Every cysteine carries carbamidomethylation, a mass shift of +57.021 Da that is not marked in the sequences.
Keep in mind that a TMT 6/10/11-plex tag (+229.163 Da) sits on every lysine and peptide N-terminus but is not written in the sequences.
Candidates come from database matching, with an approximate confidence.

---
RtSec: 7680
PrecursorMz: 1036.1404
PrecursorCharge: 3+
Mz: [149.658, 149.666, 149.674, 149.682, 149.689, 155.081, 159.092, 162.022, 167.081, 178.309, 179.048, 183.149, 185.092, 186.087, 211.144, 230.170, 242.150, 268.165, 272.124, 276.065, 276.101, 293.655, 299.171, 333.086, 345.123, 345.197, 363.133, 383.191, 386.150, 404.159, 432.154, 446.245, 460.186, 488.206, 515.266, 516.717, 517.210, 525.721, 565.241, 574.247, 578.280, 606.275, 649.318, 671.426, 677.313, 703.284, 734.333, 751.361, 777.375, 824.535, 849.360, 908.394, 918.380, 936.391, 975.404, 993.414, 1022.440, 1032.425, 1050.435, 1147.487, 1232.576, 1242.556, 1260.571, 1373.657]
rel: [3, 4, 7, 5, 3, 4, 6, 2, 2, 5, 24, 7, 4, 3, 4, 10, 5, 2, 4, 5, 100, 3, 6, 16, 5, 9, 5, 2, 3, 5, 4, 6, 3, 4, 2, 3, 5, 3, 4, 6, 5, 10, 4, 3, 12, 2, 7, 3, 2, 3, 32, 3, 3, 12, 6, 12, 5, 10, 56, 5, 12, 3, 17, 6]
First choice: DTCAGDSGGPLICDGVLQGITSWGPSPC
Confidence: 0.99
Elemental formula: C127[13C]4H205N34[15N]O46S3 | Monoisotopic mass: 3105.4045 Da | Precursor error: -1.6 ppm | Protein match: Kallikrein-1 (Klk1, P15947) | Taxon: Mus musculus | Precursor neutral mass: 3105.399 Da | Cleavage: one end was not made by the enzyme
Annotation: internal-GP at 155.081, immonium W at 159.092, internal-PS-H2O at 167.081, y1 at 179.048, internal-PL-CO at 183.149, internal-PS at 185.092, internal-QG at 186.087, internal-PL at 211.144, whole tag at 230.170, internal-LQ at 242.150, internal-GPL at 268.165, internal-DGV at 272.124, internal-CD at 276.065, y2 at 276.101, internal-LQG at 299.171, internal-CDG at 333.086, y3-H2O at 345.123, b1 at 345.197, y3 at 363.133, internal-CDGV at 432.154, b2 at 446.245, y4 at 460.186, y5 at 517.210, a3 at 578.280, b3 at 606.275, a4 at 649.318, b4 at 677.313, y6 at 703.284, b5 at 734.333, b6 at 849.360, a7 at 908.394, b7-H2O at 918.380, b7 at 936.391, b8-H2O at 975.404, b8 at 993.414, a9 at 1022.440, b9-H2O at 1032.425, b9 at 1050.435, b10 at 1147.487, a11 at 1232.576, b11-H2O at 1242.556, b11 at 1260.571, b12 at 1373.657

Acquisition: The sample was prepared from Mus musculus. The sample: material: jejunal tissue. The peptides come from proteins digested with trypsin. Acquisition details: instrument Orbitrap Fusion Lumos, fragmentation HCD.